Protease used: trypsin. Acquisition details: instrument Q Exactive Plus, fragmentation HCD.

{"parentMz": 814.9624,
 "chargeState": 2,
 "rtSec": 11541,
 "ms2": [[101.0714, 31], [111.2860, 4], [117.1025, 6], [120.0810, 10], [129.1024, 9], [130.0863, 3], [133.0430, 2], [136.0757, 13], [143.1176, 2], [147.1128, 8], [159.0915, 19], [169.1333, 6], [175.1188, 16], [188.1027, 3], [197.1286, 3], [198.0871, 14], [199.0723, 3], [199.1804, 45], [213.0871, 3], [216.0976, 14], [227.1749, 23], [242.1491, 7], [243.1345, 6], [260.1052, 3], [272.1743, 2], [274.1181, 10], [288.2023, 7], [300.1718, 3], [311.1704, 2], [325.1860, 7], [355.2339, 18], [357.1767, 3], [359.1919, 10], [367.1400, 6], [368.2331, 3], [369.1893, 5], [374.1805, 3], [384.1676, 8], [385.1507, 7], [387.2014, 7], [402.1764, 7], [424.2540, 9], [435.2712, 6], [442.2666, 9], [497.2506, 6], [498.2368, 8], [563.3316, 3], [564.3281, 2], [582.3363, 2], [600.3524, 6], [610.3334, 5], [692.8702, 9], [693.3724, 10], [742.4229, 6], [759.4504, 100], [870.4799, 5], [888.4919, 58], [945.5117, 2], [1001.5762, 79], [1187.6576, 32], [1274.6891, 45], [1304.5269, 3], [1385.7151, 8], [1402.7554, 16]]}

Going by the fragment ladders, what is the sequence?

The precursor appears at m/z 814.9624 with charge 2+; its neutral mass is 1627.910 Da.

y-ion series, C-terminus onward, starting at 19.018 (water plus a proton):
y1 175.1188: +156.1010 = R
y2 288.2023: +113.0835 = L/I
y3 435.2712: +147.0689 = F
y4 563.3316: +128.0604 = Q
y6 759.4504: +196.1188 = a gap that may be P + V (this step gives no order)
y7 888.4919: +129.0415 = E
y8 1001.5762: +113.0843 = L/I
y9 1187.6576: +186.0814 = W
y10 1274.6891: +87.0315 = S
y11 1402.7554: +128.0663 = Q
The gap from the last y ion to the whole peptide (MH+) is 226.16, which corresponds to possibly L/I + L/I

b ladder (N-terminus first), start = proton (1.007):
b2 227.1749: +226.1676 = possibly L/I + L/I
b3 355.2339: +128.0590 = Q
b4 442.2666: +87.0327 = S
b? 870.4799: +428.2133 = a stretch that the mass alone does not identify

These steps get as far as [226.1676 Da]QSWLE[196.1188 Da]QFLR, leaving the gaps open. Each L may be isoleucine.

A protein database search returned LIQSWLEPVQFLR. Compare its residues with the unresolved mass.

226.1676 = LI (calculated 226.168)
196.1188 = PV (calculated 196.121)
The whole peptide comes to 1627.909 Da, against 1627.910 measured.

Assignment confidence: very high
Marked peaks:
mz,ion
101.0714,Q immonium
120.0810,F immonium
159.0915,W immonium
169.1333,internal PV-28
175.1188,y1
188.1027,internal QS-28
197.1286,internal PV
198.0871,internal QS-18
199.1804,a2
216.0976,internal QS
227.1749,b2
242.1491,internal IQ
243.1345,internal LE
272.1743,internal WL-28
274.1181,internal SW
288.2023,y2
300.1718,internal WL
325.1860,internal PVQ
355.2339,b3
369.1893,internal SWL-18
384.1676,internal QSW-18
387.2014,internal SWL
402.1764,internal QSW
424.2540,b4-18
435.2712,y3
442.2666,b4
563.3316,y4
610.3334,b5-18
692.8702,y11-18^2+
693.3724,y11-18^2+ isotope
742.4229,y6-17
759.4504,y6
870.4799,b7
888.4919,y7
1001.5762,y8
1187.6576,y9
1274.6891,y10
1385.7151,y11-17
1402.7554,y11